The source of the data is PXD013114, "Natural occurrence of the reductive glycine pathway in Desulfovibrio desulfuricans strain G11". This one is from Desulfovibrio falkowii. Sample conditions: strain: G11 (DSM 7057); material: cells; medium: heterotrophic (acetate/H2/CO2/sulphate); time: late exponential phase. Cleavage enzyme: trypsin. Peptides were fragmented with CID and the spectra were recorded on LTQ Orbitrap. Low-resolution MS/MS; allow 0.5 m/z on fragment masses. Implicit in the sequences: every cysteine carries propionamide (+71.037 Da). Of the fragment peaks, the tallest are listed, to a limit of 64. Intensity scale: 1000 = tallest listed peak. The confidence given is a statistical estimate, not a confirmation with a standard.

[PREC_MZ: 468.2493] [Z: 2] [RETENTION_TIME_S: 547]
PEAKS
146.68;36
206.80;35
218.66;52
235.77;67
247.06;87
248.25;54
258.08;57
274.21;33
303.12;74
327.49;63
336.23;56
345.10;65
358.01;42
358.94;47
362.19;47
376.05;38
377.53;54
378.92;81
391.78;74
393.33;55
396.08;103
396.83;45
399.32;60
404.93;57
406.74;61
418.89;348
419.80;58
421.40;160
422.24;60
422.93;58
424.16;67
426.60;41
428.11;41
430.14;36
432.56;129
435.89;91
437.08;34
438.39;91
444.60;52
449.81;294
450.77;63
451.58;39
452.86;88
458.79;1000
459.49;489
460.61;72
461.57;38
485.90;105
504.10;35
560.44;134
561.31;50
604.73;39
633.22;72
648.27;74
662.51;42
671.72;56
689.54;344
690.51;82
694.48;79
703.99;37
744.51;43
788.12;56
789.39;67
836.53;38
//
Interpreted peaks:
303.12	y2 +RK
432.56	y3 +E
560.44	y4 +Q
689.54	y5 +E
836.53	y6 +F
418.89	y6^2+
247.06	b2 +VF
376.05	b3 +E
504.10	b4 +Q
633.22	b5 +E
789.39	b6 +R
458.79	precursor-H2O^2+
561.31	y4 isotope
690.51	y5 isotope
Leading candidate: VFEQERK
Confidence: 98%
Modifications: none | Calculated monoisotopic mass: 934.4872 Da | Precursor error: -3.4 ppm | Matched intensity: 41% | Backbone bonds with an ion: 6 of 6 | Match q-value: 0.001 | Organism: Desulfovibrio falkowii | Measured neutral mass: 934.484 Da | Stretches of unproven order: none